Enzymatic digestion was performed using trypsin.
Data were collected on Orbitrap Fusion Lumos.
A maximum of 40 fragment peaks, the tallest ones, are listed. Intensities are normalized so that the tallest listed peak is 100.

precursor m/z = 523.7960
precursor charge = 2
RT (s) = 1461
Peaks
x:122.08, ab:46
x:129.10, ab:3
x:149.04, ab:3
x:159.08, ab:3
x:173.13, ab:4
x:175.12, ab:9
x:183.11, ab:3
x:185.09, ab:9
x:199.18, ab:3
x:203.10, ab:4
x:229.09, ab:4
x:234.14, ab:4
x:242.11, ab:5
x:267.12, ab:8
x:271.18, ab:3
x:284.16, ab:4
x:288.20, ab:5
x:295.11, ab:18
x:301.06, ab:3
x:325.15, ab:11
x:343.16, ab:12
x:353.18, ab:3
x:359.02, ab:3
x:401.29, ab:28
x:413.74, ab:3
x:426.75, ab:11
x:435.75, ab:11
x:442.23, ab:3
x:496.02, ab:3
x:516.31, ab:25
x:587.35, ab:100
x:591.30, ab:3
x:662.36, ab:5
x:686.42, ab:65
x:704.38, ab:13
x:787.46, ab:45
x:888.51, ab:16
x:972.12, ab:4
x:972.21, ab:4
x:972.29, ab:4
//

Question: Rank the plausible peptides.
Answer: ASTTVADIIR
Match probability: 99%

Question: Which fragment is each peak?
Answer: y1 at 175.12; y2 at 288.20; y3 at 401.29; y4 at 516.31; y5 at 587.35; y6 at 686.42; y7 at 787.46; y8 at 888.51; b2 at 159.08; y2-NH3 at 271.18; y8-H2O²⁺ at 435.75; b3-H2O at 242.11; b4-H2O at 343.16; b5-H2O at 442.23; internal-TT-H2O at 185.09; internal-TT at 203.10